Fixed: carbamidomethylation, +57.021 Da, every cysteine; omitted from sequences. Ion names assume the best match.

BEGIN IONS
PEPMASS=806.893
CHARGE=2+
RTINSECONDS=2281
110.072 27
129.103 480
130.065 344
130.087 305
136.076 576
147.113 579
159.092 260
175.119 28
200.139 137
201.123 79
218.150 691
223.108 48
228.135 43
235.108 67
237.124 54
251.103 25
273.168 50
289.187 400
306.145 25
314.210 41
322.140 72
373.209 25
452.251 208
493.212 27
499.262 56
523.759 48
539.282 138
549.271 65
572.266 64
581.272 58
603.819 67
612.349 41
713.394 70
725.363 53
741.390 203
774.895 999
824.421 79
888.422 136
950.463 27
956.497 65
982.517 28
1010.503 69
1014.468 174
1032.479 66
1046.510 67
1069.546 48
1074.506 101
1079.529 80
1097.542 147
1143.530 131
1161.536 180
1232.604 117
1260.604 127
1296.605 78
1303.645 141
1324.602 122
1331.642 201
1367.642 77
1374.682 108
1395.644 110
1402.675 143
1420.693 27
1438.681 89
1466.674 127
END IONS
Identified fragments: 129.10 (y1-H2O), 130.09 (y1-NH3), 136.08 (Y immonium), 147.11 (y1), 159.09 (W immonium), 200.14 (a2), 201.12 (y2-NH3), 218.15 (y2), 223.11 (internal SY-CO), 228.14 (b2), 235.11 (internal YA), 251.10 (internal SY), 289.19 (y3), 306.15 (internal YAA), 322.14 (internal SYA), 452.25 (y4), 499.26 (b4), 539.28 (y5), 572.27 (b9-H2O++), 581.27 (b9++), 612.35 (b5), 713.39 (a6), 725.36 (y6), 741.39 (b6), 774.90 (parent-CH4SO++), 824.42 (b7-CH4SO), 888.42 (b7), 1010.50 (b8-CH4SO), 1046.51 (a8), 1074.51 (b8), 1097.54 (b9-CH4SO), 1143.53 (b9-H2O), 1161.54 (b9), 1260.60 (b10-CH4SO), 1296.61 (a10), 1324.60 (b10), 1331.64 (b11-CH4SO), 1367.64 (y11-H2O), 1395.64 (b11), 1402.68 (b12-CH4SO), 1438.68 (a12), 1466.67 (b12)
Interpretation: LNDRIEM[+15.9949]WSYAAK 0.99
Elemental formula: C71H109N19O22S; Calculated mass: 1611.7715 Da; Neutral mass: 1611.771 Da

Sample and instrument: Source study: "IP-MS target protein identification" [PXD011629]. Conditions of this sample: material: SDS-PAGE gel band of immunoprecipitate; treatment: immunoprecipitation with monoclonal antibody; extract: antibody pull-down, in-gel digest. The protease used was trypsin. Note that fragmentation was by HCD.